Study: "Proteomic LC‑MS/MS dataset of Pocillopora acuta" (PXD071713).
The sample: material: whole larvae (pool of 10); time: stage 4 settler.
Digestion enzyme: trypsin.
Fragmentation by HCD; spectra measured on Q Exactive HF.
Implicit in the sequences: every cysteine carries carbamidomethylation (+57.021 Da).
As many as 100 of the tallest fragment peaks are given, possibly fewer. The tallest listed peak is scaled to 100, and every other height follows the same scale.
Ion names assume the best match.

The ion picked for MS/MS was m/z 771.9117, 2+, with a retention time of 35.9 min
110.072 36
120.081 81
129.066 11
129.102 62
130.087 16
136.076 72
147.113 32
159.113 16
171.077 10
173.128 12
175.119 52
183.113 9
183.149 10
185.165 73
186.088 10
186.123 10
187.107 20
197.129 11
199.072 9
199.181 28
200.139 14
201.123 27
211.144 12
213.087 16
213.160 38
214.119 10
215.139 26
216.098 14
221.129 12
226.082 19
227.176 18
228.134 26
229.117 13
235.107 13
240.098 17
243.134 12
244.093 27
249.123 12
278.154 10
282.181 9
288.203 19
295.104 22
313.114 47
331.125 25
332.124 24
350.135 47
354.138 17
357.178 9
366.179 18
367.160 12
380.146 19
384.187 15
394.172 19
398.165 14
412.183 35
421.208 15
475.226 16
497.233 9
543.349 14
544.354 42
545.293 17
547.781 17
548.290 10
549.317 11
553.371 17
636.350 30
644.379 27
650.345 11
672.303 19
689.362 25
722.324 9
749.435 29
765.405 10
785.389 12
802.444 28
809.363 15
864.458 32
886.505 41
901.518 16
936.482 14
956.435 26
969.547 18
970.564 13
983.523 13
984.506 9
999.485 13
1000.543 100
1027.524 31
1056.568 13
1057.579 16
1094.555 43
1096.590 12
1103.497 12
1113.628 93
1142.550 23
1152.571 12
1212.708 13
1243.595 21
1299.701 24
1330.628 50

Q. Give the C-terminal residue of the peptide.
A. Arginine (R).

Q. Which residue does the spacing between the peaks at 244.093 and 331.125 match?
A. The separation is 87.032, consistent with serine (S) at residue mass 87.032.

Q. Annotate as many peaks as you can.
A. 175.12 y1; 288.20 y2; 644.38 y5; 886.51 y7; 1000.54 y8; 1113.63 y9; 1212.71 y10; 244.09 b2; 331.13 b3; 983.52 y8-NH3; 1096.59 y9-NH3; 226.08 b2-H2O; 313.11 b3-H2O; 412.18 b4-H2O; 216.10 a2; 357.18 internal NIE

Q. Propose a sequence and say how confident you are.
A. ENSVLNIEVQELR
Confidence in the match: confident
Probable second peptide in the scan: VLSTDYDLSFQVR (2+, m/z 771.89): 213.16 b2; 549.32 y4; 636.35 y5; 749.44 y6; 864.46 y7; 1027.52 y8; 1142.55 y9; 1243.60 y10; 1330.63 y11